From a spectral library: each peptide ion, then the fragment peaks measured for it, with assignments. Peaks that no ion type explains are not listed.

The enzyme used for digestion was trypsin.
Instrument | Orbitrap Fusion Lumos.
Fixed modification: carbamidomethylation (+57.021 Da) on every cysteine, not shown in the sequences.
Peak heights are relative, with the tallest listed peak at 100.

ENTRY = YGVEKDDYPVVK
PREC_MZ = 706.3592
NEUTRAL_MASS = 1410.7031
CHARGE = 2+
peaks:
129.102 57% (y(1)-H2O);
130.086 22% (y(1)-NH3);
136.076 47% (imm(Y));
147.113 44% (y(1));
221.092 43% (b(2));
246.181 51% (y(2));
442.303 54% (y(4));
605.366 35% (y(5));
807.352 37% (b(7));
835.421 37% (y(7));
963.516 31% (y(8));
970.413 100% (b(8));
1092.559 34% (y(9));
1166.532 27% (b(10))
ID confidence: confident, 99%

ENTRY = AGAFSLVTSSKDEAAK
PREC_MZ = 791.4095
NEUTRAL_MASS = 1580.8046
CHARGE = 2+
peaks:
147.112 14% (y(1));
200.103 27% (b(3));
201.123 13% (y(2)-NH3);
218.150 9% (y(2));
306.145 8% (internal AFS);
400.217 10% (y(4)-H2O);
418.227 13% (y(4));
434.204 10% (b(5));
515.242 9% (y(5)-H2O);
529.276 8% (b(6)-H2O);
533.260 14% (y(5));
661.350 11% (y(6));
748.376 21% (y(7));
818.402 8% (y(8)-NH3);
835.416 24% (y(8));
918.457 10% (y(9)-H2O);
936.458 100% (y(9));
1017.501 13% (y(10)-H2O);
1035.523 60% (y(10));
1148.605 28% (y(11));
1235.650 30% (y(12))
ID confidence: confident, 99%